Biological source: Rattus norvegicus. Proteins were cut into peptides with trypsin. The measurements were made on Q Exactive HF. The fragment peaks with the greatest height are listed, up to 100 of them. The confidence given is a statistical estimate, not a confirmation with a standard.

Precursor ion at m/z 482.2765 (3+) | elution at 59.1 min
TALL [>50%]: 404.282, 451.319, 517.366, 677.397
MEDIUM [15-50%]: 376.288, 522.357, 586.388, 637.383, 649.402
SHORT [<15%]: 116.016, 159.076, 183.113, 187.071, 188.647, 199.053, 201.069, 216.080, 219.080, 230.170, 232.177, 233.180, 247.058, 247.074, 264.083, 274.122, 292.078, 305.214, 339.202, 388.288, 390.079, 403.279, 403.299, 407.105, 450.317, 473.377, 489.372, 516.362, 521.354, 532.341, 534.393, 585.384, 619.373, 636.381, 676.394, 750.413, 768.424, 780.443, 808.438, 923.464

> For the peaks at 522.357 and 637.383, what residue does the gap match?
The spacing comes out at 115.026. That corresponds to aspartate (D), residue mass 115.027.

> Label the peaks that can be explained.
451.319  y1
522.357  y2
637.383  y3
768.424  y4
404.282  b1
517.366  b2
677.397  b3
808.438  b4
923.464  b5
619.373  y3-H2O
750.413  y4-H2O
376.288  a1
489.372  a2
649.402  a3
780.443  a4
159.076  internal DA-CO
187.071  internal DA
219.080  internal MD-CO
247.074  internal MD
264.083  internal C[+57.0215]M-CO
274.122  internal LC[+57.0215]
292.078  internal C[+57.0215]M
407.105  internal C[+57.0215]MD
305.214  cleaved tag

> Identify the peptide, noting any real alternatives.
1) [+304.2071]-VLC[+57.0215]MDAK[+304.2071], firm

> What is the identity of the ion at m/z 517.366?
Ion: b2. m/z: 517.366. Corresponds to the first 2 residues (VL), charge 1+.

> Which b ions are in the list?
b1, b2, b3, b4 and b5.

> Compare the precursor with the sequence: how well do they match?
The deviation from the calculated m/z of 482.2764 is +0.1 ppm.